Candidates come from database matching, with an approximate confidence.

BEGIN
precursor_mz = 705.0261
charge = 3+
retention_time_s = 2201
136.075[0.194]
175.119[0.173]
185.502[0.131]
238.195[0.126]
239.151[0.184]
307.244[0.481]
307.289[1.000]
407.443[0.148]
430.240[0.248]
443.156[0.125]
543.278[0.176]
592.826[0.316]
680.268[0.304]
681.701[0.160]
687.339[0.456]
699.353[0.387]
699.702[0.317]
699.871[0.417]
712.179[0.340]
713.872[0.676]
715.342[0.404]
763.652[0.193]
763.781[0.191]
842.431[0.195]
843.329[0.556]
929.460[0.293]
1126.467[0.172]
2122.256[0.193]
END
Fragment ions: [(175.12, "y1 +R"), (430.24, "y4 +APS"), (687.34, "y6 +QE"), (592.83, "y10++"), (699.87, "y12++ +VD"), (929.46, "y16++"), (715.34, "b6"), (543.28, "b9++ +VDR"), (713.87, "b12++ +LID"), (842.43, "b14++ +QE"), (239.15, "b2-NH3"), (699.35, "parent-NH3+++")]
Suggested sequence: VRSQEDVDRLIDQEAPSR (90%)
Precursor error: +0.2 ppm
Cleavages seen: 7 of 17

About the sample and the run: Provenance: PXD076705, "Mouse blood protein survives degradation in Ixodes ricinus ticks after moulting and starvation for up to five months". This one is from Ixodes ricinus. Pooled ticks were crushed in PBS with protease inhibitor, then reduced, alkylated and cleaned by SP3. Trypsin/Lys-C digest; nano C18 LC with a 66 min gradient; Q Exactive data-dependent acquisition, top 12. Sample conditions: material: whole tick protein extract (pooled ticks). Proteolysis was carried out with trypsin. Instrument and fragmentation method: Q Exactive HF, HCD.